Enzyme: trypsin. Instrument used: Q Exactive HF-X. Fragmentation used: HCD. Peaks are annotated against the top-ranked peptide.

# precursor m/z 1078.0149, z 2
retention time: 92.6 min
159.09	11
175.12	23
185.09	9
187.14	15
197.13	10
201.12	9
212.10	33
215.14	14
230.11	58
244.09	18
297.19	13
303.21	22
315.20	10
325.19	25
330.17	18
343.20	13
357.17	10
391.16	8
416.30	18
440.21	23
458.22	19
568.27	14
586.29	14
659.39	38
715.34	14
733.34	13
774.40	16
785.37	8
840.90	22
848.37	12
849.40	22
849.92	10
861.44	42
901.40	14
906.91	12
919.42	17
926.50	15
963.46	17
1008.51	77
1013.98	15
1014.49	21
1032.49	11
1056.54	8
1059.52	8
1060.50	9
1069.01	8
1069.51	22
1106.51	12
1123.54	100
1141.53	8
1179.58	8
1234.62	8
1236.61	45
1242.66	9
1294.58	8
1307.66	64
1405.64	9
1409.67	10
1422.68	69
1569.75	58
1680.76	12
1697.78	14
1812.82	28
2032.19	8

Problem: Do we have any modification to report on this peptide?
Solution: No, none.

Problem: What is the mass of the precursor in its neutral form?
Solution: 2154.015 Da; that is (m/z − 1.00728) times 2.

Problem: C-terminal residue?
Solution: Lysine (K)

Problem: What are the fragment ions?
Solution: 303.21 is y2 +RK | 416.30 is y3 +I | 659.39 is y5 +NE | 774.40 is y6 +D | 861.44 is y7 +S | 1008.51 is y8 +F | 1123.54 is y9 +D | 1236.61 is y10 +I | 1307.66 is y11 +A | 1422.68 is y12 +D | 1569.75 is y13 +F | 785.37 is y13++ | 849.40 is y14++ +Q | 1812.82 is y15 +D | 906.91 is y15++ | 963.46 is y16++ +L | 1013.98 is y17++ +T | 230.11 is b3 +GAT | 343.20 is b4 +L | 458.22 is b5 +D | 586.29 is b6 +Q | 733.34 is b7 +F | 848.37 is b8 +D | 919.42 is b9 +A | 1032.49 is b10 +I | 1294.58 is b12 +DF | 1106.51 is y9-NH3 | 1405.64 is y12-NH3 | 1680.76 is y14-NH3 | 840.90 is y14-NH3++ | 212.10 is b3-H2O | 325.19 is b4-H2O | 440.21 is b5-H2O | 568.27 is b6-H2O | 715.34 is b7-H2O | 901.40 is b9-H2O | 1014.49 is b10-H2O | 315.20 is a4 | 1069.01 is precursor-H2O++ | 1069.51 is precursor-NH3++ | 187.14 is int TL-CO | 197.13 is int TL-H2O | 215.14 is int TL | 244.09 is int DQ | 330.17 is int TLD | 357.17 is int LDQ | 391.16 is int DQF

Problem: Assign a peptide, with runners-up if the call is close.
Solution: GATLDQFDAIDFSDNEIRK
Chance of being right: 99%

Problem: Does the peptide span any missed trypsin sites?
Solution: The peptide has 1, after R18.

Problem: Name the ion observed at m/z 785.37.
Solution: m/z 785.37 = y13++; the last 13 residues (FDAIDFSDNEIRK), charge 2+.

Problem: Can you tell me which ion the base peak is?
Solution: Assignment for m/z 1123.54: y9, i.e. the last 9 residues (DFSDNEIRK), charge 1+.

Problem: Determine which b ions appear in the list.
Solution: b3, b4, b5, b6, b7, b8, b9, b10 and b12.